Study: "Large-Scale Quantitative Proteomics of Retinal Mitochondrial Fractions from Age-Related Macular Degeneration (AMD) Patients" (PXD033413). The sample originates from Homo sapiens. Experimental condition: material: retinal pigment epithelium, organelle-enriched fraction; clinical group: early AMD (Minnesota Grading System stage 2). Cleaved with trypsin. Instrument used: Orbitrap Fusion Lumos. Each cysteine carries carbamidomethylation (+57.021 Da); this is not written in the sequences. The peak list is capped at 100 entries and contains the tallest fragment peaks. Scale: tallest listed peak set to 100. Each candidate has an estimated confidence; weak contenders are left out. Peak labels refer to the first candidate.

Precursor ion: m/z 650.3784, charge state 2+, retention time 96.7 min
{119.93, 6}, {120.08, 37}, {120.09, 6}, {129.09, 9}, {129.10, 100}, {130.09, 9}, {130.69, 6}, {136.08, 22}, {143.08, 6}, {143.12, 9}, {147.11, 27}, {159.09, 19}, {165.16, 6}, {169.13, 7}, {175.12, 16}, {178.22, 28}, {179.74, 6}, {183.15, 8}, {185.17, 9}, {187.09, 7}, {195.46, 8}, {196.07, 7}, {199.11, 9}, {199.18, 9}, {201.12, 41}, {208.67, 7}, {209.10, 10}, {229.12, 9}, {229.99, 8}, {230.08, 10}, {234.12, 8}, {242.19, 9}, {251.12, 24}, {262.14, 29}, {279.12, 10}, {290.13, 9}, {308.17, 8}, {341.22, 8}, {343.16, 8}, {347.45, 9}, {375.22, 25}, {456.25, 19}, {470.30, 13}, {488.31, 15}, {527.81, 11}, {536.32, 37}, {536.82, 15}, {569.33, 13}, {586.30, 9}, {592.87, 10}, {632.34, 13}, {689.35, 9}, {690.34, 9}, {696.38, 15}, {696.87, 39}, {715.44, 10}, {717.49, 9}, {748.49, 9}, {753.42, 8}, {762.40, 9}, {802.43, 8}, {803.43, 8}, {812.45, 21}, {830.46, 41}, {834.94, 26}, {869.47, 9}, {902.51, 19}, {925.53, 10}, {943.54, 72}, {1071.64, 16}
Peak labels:
- 129.10: y1-H2O
- 130.09: y1-NH3
- 147.11: y1
- 201.12: a2
- 229.12: b2
- 262.14: y2
- 341.22: internal-NIL
- 343.16: internal-LDN
- 375.22: y3
- 456.25: internal-LDNI
- 470.30: b4
- 488.31: y4
- 527.81: y9-NH3(2+)
- 536.32: y9(2+)
- 592.87: y10(2+)
- 715.44: y6
- 812.45: b7
- 830.46: y7
- 925.53: b8
- 943.54: y8
- 1071.64: y9
Interpretation: DLKLDNILLDK (99%)
Modified residues: none
Molecular formula: C58H102N14O19
Theoretical neutral mass: 1298.7446 Da
Precursor error: -1.8 ppm
Explained intensity: 48%
Bond coverage: 9 of 10
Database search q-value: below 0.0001
Protein match: Protein kinase C theta type (PRKCQ, Q04759)
Organism: Homo sapiens
Residues the ladder does not order: N6-I7